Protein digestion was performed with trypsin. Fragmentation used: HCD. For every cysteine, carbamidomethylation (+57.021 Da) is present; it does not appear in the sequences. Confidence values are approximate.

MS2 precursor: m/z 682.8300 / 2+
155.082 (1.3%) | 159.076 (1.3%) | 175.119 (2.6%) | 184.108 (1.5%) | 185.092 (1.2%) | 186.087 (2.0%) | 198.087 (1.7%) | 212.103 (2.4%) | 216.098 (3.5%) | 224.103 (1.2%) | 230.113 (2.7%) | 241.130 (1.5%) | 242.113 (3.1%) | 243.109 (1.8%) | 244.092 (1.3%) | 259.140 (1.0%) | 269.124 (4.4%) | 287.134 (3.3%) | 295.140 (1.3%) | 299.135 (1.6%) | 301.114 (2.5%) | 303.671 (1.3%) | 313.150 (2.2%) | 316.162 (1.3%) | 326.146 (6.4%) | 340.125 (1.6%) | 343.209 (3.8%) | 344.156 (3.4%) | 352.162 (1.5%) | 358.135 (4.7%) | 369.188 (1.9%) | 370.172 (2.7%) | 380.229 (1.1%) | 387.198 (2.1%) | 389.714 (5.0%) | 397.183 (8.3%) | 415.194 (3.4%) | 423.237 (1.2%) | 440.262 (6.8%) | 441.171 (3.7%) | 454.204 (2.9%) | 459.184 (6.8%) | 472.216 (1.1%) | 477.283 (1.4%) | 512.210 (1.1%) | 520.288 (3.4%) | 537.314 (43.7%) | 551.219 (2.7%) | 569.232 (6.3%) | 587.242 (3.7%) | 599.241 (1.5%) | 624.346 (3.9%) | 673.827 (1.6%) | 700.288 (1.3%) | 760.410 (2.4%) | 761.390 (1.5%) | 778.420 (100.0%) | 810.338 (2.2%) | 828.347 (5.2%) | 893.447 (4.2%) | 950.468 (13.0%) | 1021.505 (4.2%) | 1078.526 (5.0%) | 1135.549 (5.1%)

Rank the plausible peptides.
GATGGAGDPGSPPPAR (0.99)

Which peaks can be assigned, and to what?
int(PG) at 155.082, int(TG) at 159.076, y1 at 175.119, int(SP) at 185.092, int(GGA) at 186.087, int(TGG-H2O) at 198.087, b3-H2O at 212.103, int(TGG) at 216.098, int(PGS-H2O) at 224.103, b3 at 230.113, int(PGS) at 242.113, int(GGAG) at 243.109, int(AGD) at 244.092, a4 at 259.140, b4-H2O at 269.124, b4 at 287.134, int(GAGD) at 301.114, a5 at 316.162, b5-H2O at 326.146, y3 at 343.209, b5 at 344.156, a6 at 387.198, y8 2+ at 389.714, b6-H2O at 397.183, b6 at 415.194, y4-NH3 at 423.237, y4 at 440.262, b7-H2O at 454.204, b7 at 472.216, y5-NH3 at 520.288, y5 at 537.314, b8-H2O at 569.232, b8 at 587.242, y6 at 624.346, p-H2O 2+ at 673.827, y8-H2O at 760.410, y8-NH3 at 761.390, y8 at 778.420, b11-H2O at 810.338, b11 at 828.347, y9 at 893.447, y10 at 950.468, y11 at 1021.505, y12 at 1078.526, y13 at 1135.549

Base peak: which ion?
The signal at m/z 778.420 corresponds to y8, namely the last 8 residues (PGSPPPAR), charge 1+.

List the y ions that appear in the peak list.
y1, y3, y4, y5, y6, y8, y9, y10, y11, y12 and y13.

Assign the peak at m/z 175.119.
m/z 175.119 = y1; the last residue (R), charge 1+.